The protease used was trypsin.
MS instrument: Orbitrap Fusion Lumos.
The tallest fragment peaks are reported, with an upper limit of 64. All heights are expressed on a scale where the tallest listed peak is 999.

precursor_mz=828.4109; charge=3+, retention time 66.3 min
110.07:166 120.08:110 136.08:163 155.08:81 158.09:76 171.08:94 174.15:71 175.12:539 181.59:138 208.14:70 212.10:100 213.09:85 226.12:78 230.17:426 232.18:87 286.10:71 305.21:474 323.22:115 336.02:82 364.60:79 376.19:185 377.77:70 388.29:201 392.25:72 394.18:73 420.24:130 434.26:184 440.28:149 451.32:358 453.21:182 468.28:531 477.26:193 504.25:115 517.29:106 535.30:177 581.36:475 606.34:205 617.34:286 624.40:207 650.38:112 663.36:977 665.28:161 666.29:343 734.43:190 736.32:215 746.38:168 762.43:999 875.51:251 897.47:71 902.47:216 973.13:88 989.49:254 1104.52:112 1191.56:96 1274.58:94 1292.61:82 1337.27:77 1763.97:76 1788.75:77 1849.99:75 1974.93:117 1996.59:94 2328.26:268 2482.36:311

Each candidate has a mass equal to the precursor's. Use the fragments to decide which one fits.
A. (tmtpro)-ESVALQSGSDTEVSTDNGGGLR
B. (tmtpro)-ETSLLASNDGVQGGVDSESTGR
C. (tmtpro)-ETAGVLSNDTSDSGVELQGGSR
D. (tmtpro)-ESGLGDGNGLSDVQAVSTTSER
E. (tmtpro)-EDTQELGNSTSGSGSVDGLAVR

(tmtpro)-ETAGVLSNDTSDSGVELQGGSR, candidate C. b and y ions matched in the spectrum: 3 for A, 4 for B, 16 for C, 2 for D and 3 for E.

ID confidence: 0.99
Peak identities: 158.09 -> y1-NH3 | 175.12 -> y1 | 305.21 -> tag ion | 376.19 -> y4 | 434.26 -> b1 | 504.25 -> y5 | 517.29 -> b2-H2O | 535.30 -> b2 | 606.34 -> b3 | 617.34 -> y6 | 663.36 -> b4 | 734.43 -> a5 | 746.38 -> y7 | 762.43 -> b5 | 875.51 -> b6 | 902.47 -> y9 | 989.49 -> y10 | 1104.52 -> y11 | 1191.56 -> y12 | 1292.61 -> y13